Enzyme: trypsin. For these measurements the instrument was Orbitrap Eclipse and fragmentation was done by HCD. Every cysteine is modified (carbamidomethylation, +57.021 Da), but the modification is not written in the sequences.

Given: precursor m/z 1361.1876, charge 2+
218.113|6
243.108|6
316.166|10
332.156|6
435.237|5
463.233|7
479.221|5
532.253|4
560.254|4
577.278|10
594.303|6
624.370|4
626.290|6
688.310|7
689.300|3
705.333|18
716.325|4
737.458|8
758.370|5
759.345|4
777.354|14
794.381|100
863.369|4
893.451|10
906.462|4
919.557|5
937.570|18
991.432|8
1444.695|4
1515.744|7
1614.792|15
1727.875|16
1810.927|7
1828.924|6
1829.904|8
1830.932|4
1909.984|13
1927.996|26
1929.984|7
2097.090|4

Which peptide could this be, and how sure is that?
SLAEDFAEQPIKDAVITVPAFFNQA
Estimated confidence: secure, 99%

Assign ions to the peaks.
* 218.113 = y2
* 332.156 = y3
* 479.221 = y4
* 626.290 = y5
* 794.381 = y7
* 893.451 = y8
* 863.369 = b8
* 991.432 = b9
* 1444.695 = b13
* 1515.744 = b14
* 758.370 = b14 2+
* 1614.792 = b15
* 1727.875 = b16
* 1828.924 = b17
* 1927.996 = b18
* 777.354 = y7-NH3
* 716.325 = b7-H2O
* 1810.927 = b17-H2O
* 906.462 = b17-NH3 2+
* 1909.984 = b18-H2O
* 243.108 = int. NQ
* 316.166 = int. PAF
* 463.233 = int. PAFF
* 577.278 = int. PAFFN
* 624.370 = int. PIKDAV
* 705.333 = int. PAFFNQ

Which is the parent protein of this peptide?
Hypoxia up-regulated protein 1 (HYOU1, Q60432), residues 159 to 183 (not unique: other genes encoding it, 1).

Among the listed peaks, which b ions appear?
b8, b9, b13, b14, b15, b16, b17 and b18.

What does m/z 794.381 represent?
Ion: y7. m/z: 794.381. Corresponds to the last 7 residues (PAFFNQA), charge 1+.